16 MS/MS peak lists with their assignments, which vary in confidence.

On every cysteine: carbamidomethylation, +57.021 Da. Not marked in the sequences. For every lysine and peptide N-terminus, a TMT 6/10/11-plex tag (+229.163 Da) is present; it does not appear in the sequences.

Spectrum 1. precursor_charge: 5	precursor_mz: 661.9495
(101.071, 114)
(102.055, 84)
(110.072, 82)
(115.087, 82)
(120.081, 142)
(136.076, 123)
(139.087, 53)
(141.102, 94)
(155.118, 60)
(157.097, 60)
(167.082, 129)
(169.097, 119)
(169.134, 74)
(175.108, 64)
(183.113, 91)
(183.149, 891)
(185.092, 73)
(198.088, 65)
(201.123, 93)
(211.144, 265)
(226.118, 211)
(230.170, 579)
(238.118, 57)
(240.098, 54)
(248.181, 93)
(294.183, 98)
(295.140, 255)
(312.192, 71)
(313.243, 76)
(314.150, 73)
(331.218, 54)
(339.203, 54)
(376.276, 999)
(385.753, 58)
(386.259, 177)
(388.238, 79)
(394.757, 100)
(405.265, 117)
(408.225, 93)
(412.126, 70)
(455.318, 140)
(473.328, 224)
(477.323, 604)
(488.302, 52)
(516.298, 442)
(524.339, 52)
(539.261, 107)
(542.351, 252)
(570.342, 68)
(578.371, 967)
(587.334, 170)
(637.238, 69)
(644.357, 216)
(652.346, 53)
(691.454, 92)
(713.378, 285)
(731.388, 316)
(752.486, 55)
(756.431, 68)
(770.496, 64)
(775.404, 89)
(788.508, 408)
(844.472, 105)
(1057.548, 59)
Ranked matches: no confident match

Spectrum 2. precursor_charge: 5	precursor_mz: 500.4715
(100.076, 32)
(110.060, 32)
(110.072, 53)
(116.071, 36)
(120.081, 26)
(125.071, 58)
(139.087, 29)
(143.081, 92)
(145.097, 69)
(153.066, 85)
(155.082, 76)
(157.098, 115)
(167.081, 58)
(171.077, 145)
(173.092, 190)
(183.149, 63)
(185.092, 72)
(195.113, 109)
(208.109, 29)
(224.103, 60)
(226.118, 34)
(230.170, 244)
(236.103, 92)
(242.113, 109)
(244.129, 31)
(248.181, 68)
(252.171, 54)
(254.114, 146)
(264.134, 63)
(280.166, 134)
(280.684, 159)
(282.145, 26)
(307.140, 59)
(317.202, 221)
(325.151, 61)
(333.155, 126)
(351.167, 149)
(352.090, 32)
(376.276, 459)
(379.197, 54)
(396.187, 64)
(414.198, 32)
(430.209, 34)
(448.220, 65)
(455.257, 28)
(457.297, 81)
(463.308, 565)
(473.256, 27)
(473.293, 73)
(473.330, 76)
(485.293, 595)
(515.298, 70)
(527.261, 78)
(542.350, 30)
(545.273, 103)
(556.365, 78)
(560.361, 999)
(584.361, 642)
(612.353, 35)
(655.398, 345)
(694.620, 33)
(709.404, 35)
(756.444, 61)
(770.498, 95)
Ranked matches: unassigned

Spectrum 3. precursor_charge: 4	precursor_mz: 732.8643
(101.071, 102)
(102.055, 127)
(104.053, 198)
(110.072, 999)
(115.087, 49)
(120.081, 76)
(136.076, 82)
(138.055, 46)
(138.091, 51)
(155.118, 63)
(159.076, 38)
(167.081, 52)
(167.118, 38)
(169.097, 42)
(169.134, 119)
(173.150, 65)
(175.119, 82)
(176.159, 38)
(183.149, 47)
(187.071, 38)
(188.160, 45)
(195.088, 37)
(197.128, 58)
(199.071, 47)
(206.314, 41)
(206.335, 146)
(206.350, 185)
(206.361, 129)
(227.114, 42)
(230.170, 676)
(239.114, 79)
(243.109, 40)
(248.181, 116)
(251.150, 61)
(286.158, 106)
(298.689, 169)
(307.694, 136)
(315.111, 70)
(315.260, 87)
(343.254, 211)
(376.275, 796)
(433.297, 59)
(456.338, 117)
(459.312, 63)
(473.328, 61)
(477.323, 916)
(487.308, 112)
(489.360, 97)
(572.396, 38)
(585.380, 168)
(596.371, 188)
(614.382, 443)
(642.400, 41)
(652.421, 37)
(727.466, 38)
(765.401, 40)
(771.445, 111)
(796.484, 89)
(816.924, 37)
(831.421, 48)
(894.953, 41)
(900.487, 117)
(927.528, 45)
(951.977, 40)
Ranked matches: {"LLEGEESRLESGMQNMS(ph)IHTK as its M+1 isotope": "95%"}
Labelled peaks: immonium H 110.072; y2 477.323; y1 376.275; tag ion 230.170; y3 614.382; b1 343.254; immonium M 104.053; y3-H2O 596.371; y3-H2O 2+ 298.689; b3 585.380; y3 2+ 307.694; immonium E 102.055; b6 900.487; b2 456.338; b5 771.445; immonium Q 101.071; y5-H3PO4 796.484; a1 315.260; HT internal 239.114; y2-H2O 459.312; IH internal 251.150; y6-H3PO4 927.528; b4 642.400; b14 2+ 894.953; b12 2+ 765.401; QN internal 243.109; b15 2+ 951.977; EG-CO internal 159.076; y4 727.466; EG internal 187.071

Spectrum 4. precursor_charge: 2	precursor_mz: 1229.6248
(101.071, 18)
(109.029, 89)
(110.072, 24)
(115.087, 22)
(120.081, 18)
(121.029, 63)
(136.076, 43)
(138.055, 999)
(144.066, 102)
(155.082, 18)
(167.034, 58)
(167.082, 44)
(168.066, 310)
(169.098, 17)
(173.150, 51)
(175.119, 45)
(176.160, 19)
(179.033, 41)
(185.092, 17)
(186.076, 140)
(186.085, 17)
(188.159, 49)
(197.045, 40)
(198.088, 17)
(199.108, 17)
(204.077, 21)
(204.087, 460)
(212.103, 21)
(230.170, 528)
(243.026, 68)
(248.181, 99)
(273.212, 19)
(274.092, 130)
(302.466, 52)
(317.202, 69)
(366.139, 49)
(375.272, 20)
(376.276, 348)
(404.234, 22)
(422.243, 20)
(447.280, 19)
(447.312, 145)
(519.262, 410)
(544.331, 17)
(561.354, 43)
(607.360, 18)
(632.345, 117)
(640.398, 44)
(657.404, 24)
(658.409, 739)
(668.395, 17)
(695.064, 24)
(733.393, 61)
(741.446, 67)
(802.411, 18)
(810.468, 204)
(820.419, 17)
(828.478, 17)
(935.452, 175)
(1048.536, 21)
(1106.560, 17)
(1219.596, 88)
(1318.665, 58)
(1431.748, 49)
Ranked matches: {"SSDITSDLGNVLTST(ph)PNAK": "85%", "SSDITSDLGNVLTS(ph)TPNAK": "10%"}
Labelled peaks under the best match: y4 658.409; tag ion 230.170; b3 519.262; y1 376.276; b7 935.452; y2 447.312; b4 632.345; b10 1219.596; b1 317.202; y5-H3PO4 741.446; b5 733.393; b11 1318.665; b12 1431.748; y4-H2O 640.398; y3 561.354; b2 404.234; b8 1048.536; b6-H2O 802.411; y6-H3PO4 828.478; y3-NH3 544.331; b6 820.419

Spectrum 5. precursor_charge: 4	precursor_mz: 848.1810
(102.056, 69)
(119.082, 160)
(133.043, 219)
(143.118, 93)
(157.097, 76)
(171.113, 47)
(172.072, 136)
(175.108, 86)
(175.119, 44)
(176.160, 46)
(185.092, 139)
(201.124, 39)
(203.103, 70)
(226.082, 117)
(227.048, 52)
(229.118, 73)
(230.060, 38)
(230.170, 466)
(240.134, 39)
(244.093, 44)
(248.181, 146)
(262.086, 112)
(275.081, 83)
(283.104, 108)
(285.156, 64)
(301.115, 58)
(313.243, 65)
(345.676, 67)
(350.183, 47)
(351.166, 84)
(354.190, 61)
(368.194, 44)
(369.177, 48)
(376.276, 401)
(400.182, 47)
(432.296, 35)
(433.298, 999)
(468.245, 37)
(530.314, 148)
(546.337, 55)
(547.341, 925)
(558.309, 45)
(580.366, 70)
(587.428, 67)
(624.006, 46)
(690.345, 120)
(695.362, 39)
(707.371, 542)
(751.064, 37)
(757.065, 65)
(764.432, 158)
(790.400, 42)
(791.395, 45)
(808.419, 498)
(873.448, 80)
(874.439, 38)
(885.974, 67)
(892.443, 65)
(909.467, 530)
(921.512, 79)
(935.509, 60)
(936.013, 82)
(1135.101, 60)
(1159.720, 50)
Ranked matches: none found

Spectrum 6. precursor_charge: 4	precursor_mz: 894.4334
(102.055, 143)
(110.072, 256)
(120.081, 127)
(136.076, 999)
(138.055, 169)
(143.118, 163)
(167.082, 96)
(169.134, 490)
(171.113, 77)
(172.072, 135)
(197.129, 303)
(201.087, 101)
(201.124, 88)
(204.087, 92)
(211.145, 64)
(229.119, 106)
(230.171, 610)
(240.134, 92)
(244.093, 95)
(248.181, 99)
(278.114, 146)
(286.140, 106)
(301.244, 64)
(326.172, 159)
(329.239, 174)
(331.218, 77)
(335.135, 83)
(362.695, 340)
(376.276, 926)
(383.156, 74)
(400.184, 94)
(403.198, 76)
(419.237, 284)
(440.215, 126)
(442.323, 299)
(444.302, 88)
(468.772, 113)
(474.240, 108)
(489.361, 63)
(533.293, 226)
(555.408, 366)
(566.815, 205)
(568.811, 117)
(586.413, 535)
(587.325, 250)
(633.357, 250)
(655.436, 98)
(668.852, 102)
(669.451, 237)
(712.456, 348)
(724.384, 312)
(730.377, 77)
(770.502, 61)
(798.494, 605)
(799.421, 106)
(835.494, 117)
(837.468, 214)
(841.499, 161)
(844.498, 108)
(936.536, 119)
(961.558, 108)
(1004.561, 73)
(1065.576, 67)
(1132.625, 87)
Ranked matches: no confident match

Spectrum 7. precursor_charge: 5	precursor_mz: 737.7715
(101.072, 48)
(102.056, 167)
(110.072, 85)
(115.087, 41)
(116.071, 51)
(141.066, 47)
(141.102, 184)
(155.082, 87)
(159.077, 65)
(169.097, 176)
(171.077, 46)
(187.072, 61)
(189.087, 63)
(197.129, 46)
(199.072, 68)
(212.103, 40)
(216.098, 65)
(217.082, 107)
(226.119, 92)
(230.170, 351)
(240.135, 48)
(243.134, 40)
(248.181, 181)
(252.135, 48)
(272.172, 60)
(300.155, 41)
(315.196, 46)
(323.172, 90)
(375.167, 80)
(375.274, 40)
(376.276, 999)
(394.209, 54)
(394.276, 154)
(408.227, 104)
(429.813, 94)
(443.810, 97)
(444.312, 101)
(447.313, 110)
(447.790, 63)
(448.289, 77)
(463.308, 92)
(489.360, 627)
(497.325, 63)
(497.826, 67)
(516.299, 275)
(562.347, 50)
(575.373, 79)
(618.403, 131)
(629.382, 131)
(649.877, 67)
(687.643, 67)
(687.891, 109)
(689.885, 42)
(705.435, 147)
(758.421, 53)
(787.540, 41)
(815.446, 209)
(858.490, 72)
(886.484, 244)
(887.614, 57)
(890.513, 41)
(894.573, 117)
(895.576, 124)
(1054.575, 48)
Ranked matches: no confident match

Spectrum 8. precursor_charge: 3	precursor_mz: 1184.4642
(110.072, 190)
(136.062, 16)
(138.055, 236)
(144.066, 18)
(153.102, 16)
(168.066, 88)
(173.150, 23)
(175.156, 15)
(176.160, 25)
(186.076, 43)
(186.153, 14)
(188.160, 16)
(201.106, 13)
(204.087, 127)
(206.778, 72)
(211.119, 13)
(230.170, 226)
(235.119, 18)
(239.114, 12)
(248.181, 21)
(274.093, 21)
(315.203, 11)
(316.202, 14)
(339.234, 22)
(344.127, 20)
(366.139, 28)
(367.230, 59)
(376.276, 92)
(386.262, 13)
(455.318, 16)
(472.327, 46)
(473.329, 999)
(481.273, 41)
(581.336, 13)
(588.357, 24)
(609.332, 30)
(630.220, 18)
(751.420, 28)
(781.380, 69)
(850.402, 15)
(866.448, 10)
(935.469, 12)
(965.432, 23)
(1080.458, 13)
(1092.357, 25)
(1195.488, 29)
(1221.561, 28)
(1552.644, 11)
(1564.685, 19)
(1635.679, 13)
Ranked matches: unknown

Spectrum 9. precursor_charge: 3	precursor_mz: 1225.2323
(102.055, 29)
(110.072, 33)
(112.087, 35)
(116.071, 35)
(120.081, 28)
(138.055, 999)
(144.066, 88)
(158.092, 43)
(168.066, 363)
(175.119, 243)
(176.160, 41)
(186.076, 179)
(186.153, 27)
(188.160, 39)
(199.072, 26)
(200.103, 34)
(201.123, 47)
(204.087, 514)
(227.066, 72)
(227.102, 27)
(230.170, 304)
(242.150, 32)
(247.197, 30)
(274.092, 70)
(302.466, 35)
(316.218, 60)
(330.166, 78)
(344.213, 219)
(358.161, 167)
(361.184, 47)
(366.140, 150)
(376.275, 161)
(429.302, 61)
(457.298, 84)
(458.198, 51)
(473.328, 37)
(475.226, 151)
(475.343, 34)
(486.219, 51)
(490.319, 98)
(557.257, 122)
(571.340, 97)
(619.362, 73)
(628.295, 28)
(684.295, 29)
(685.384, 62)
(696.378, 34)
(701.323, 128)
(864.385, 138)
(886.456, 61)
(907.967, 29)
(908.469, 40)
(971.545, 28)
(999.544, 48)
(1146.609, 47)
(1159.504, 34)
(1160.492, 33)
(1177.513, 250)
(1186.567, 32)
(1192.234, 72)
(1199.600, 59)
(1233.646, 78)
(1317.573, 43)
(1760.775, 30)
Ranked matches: no confident match

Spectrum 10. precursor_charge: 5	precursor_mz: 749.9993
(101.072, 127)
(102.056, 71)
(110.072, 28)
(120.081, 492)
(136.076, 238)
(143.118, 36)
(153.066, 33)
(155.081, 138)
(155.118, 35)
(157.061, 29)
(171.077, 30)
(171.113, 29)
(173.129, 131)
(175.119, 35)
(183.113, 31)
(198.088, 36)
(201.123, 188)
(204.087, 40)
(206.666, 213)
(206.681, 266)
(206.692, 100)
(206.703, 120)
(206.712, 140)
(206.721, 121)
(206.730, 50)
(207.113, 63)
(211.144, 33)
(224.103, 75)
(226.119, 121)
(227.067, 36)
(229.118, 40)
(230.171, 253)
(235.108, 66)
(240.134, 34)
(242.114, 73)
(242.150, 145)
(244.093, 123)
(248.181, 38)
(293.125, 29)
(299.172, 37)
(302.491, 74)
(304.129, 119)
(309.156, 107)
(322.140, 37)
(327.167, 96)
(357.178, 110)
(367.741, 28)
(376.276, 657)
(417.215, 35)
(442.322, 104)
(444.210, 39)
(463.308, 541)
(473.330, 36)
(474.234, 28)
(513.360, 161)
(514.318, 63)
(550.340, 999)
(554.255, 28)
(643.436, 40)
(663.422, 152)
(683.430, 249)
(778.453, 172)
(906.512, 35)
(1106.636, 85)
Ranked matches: unknown

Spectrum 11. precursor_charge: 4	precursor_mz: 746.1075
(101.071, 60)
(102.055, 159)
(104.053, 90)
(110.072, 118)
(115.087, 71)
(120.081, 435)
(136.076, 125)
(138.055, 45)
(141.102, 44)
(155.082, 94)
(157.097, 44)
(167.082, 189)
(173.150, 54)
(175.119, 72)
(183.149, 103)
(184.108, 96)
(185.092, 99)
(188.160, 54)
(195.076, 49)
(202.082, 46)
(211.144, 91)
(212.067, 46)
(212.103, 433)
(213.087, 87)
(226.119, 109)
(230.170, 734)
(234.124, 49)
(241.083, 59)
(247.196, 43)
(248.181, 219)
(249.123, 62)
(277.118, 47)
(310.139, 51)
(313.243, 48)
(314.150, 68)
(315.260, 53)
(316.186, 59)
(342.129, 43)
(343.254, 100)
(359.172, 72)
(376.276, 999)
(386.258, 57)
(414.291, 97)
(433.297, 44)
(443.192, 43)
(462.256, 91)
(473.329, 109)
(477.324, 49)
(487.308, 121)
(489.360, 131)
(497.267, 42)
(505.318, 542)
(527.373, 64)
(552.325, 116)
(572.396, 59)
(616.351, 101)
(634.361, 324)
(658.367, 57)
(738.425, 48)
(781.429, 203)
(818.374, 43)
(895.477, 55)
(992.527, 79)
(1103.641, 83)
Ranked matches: not identified

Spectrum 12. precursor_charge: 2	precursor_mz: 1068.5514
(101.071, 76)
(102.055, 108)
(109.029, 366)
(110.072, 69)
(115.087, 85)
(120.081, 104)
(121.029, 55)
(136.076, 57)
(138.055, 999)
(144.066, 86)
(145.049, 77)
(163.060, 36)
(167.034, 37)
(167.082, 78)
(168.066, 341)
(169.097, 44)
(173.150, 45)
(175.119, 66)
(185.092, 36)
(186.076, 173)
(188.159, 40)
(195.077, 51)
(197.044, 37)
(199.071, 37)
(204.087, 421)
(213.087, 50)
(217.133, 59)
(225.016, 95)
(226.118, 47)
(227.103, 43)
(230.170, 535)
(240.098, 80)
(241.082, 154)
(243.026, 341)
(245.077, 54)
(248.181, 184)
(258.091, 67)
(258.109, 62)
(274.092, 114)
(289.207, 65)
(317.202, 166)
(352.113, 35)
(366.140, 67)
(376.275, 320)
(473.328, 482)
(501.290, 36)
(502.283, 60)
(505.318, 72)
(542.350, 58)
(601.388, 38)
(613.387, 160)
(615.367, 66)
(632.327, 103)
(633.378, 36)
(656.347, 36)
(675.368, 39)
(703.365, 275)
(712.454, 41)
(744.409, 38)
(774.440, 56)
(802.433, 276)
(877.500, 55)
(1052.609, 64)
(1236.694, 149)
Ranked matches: {"SPSMAVPSPGWVAS(ph)PK": "99%"}
Labelled peaks: tag ion 230.170; y2 473.328; y1 376.275; b6 802.433; b5 703.365; b1 317.202; y4-H3PO4 613.387; y10-H3PO4 1236.694; b4 632.327; a1 289.207; y8-H3PO4 1052.609; y3-H3PO4 542.350; a6 774.440; y5-H3PO4 712.454; a5 675.368; b3 501.290

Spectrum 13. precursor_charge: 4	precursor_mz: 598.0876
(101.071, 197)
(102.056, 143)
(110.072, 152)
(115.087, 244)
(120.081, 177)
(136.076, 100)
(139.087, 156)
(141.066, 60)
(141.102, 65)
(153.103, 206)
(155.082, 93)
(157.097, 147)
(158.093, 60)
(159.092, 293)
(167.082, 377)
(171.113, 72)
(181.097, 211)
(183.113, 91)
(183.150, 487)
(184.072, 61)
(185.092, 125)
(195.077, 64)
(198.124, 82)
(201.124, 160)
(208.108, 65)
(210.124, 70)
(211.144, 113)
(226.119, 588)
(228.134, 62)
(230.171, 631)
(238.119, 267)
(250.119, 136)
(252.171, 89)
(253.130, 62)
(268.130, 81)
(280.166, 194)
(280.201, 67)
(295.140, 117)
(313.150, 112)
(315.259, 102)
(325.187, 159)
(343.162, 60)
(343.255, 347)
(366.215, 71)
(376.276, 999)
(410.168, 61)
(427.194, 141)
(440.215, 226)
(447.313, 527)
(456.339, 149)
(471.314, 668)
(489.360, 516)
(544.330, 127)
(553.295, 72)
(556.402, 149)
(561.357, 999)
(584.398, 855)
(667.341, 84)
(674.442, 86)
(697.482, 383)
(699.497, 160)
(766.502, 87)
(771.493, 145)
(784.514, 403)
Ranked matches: no confident match

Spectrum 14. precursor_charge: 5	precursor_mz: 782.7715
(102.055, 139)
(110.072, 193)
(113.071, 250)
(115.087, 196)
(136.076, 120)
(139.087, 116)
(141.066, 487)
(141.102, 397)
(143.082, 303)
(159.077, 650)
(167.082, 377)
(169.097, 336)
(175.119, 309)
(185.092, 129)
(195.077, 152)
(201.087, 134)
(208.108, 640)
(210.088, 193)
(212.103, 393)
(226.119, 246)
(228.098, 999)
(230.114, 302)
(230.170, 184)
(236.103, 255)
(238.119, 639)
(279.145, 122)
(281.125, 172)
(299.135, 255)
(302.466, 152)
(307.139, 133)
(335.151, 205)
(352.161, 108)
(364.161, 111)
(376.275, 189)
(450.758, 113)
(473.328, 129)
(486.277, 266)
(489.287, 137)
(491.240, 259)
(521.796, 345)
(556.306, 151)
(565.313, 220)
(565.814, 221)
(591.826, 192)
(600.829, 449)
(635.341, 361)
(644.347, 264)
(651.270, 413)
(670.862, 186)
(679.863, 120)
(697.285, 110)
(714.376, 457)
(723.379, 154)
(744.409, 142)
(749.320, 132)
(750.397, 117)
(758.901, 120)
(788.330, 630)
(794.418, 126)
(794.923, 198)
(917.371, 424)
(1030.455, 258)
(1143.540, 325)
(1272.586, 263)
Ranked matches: unidentified

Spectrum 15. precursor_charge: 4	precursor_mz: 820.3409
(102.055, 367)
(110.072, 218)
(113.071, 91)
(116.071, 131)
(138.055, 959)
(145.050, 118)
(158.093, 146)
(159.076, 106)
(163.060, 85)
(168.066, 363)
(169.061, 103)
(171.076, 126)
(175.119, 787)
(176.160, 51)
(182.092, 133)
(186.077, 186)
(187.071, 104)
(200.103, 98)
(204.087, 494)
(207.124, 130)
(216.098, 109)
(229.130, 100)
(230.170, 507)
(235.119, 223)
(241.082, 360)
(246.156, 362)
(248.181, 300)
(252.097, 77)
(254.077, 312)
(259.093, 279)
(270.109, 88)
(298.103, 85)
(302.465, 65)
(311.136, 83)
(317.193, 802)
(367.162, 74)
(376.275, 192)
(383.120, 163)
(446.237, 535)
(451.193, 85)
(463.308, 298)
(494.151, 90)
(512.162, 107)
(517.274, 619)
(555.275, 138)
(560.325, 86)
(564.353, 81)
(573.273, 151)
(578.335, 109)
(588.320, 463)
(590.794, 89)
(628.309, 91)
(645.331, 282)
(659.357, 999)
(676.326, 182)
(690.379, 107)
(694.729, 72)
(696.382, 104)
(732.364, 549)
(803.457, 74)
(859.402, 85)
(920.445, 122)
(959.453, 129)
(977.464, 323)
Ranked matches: no reliable match

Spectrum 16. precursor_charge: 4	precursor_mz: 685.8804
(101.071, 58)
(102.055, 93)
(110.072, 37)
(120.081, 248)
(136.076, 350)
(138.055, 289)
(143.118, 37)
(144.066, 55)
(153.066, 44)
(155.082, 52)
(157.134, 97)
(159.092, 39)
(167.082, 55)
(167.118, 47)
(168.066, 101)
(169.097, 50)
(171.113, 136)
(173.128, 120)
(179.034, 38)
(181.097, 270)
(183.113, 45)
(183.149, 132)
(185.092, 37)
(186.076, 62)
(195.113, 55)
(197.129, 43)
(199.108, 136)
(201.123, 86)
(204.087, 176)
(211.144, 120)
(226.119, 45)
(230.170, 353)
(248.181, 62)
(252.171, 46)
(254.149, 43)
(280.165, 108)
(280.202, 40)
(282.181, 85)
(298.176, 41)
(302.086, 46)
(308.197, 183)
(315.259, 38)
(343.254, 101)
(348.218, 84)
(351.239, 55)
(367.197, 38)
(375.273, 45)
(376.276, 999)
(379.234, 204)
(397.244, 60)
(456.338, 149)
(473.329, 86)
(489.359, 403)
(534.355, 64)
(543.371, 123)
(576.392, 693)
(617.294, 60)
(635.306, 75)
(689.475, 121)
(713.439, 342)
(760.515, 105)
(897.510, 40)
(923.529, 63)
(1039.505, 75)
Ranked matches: {"LLSTS(ph)PMPTVSSYPPLAISLK": "75%", "LLST(ph)SPMPTVSSYPPLAISLK": "20%"}
Labelled peaks under the best match: y1 376.276; y3 576.392; y2 489.359; tag ion 230.170; immonium Y 136.076; b5-H3PO4 713.439; PT-H2O internal 181.097; PPLA internal 379.234; PPL internal 308.197; b2 456.338; PT internal 199.108; PT-CO internal 171.113; PL-CO internal 183.149; b3 543.371; y4 689.475; LS-CO internal 173.128; PL internal 211.144; PTV-H2O internal 280.165; y5 760.515; b1 343.254; LS internal 201.123; PLA internal 282.181; PTVSSY internal 635.306; b7 1039.505; y8 2+ 534.355; PP internal 195.113; PP-CO internal 167.118; LS-H2O internal 183.113; PTV internal 298.176; a1 315.259

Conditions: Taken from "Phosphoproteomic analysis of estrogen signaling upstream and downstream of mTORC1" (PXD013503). Sample species: Homo sapiens. The instrument was Q Exactive.